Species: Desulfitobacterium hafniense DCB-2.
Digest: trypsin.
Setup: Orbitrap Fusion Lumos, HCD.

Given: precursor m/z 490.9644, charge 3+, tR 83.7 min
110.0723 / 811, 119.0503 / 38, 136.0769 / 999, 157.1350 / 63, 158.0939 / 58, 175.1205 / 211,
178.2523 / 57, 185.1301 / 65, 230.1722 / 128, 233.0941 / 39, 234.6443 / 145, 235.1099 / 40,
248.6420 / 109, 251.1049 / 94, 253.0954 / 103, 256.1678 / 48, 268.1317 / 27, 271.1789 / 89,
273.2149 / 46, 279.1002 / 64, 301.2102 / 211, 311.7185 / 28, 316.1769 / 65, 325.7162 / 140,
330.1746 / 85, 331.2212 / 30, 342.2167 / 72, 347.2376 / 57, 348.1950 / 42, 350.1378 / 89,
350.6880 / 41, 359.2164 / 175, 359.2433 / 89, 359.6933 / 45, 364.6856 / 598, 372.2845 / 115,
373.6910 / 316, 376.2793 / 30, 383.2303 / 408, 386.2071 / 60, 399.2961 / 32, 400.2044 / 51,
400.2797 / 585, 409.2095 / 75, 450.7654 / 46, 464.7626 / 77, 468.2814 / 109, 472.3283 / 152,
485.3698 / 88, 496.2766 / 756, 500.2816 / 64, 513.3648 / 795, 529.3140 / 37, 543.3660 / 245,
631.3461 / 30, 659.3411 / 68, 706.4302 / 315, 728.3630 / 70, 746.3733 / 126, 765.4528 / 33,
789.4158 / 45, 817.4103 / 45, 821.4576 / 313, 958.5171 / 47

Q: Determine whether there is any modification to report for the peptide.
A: Yes, record a TMT 6/10/11-plex tag on the N-terminus.

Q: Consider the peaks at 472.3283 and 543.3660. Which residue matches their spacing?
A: The peaks are 71.0377 apart, matching alanine (A) with residue mass 71.0371.

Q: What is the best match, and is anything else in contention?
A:
  (tmt)-AVLHDYAIALR - very high, 99%

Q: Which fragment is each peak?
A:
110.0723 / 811 imm H, 119.0503 / 38 unassigned, 136.0769 / 999 imm Y, 157.1350 / 63 int. AI-CO, 158.0939 / 58 y1-NH3, 175.1205 / 211 y1,
178.2523 / 57 unassigned, 185.1301 / 65 int. AI, 230.1722 / 128 tag ion, 233.0941 / 39 unassigned, 234.6443 / 145 unassigned, 235.1099 / 40 int. YA,
248.6420 / 109 unassigned, 251.1049 / 94 int. DY-CO, 253.0954 / 103 int. HD, 256.1678 / 48 int. AIA, 268.1317 / 27 unassigned, 271.1789 / 89 y2-NH3,
273.2149 / 46 a1, 279.1002 / 64 int. DY, 301.2102 / 211 b1, 311.7185 / 28 unassigned, 316.1769 / 65 unassigned, 325.7162 / 140 b4++,
330.1746 / 85 unassigned, 331.2212 / 30 unassigned, 342.2167 / 72 y3-NH3, 347.2376 / 57 unassigned, 348.1950 / 42 int. YAI, 350.1378 / 89 int. DYA,
350.6880 / 41 unassigned, 359.2164 / 175 unassigned, 359.2433 / 89 y3, 359.6933 / 45 unassigned, 364.6856 / 598 unassigned, 372.2845 / 115 a2,
373.6910 / 316 unassigned, 376.2793 / 30 unassigned, 383.2303 / 408 b5++, 386.2071 / 60 unassigned, 399.2961 / 32 unassigned, 400.2044 / 51 unassigned,
400.2797 / 585 b2, 409.2095 / 75 unassigned, 450.7654 / 46 unassigned, 464.7626 / 77 b6++, 468.2814 / 109 unassigned, 472.3283 / 152 y4,
485.3698 / 88 a3, 496.2766 / 756 unassigned, 500.2816 / 64 b7++, 513.3648 / 795 b3, 529.3140 / 37 unassigned, 543.3660 / 245 y5,
631.3461 / 30 unassigned, 659.3411 / 68 unassigned, 706.4302 / 315 y6, 728.3630 / 70 unassigned, 746.3733 / 126 unassigned, 765.4528 / 33 b5,
789.4158 / 45 unassigned, 817.4103 / 45 unassigned, 821.4576 / 313 y7, 958.5171 / 47 y8

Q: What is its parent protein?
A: ATP-dependent helicase/deoxyribonuclease subunit B (addB, B8FXD8), residues 817 to 827.

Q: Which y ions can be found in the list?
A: y1, y3, y4, y5, y6, y7 and y8.

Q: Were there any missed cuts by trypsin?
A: No.

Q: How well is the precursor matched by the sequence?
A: Using the theoretical m/z of 490.9592, one obtains an error of +10.6 ppm.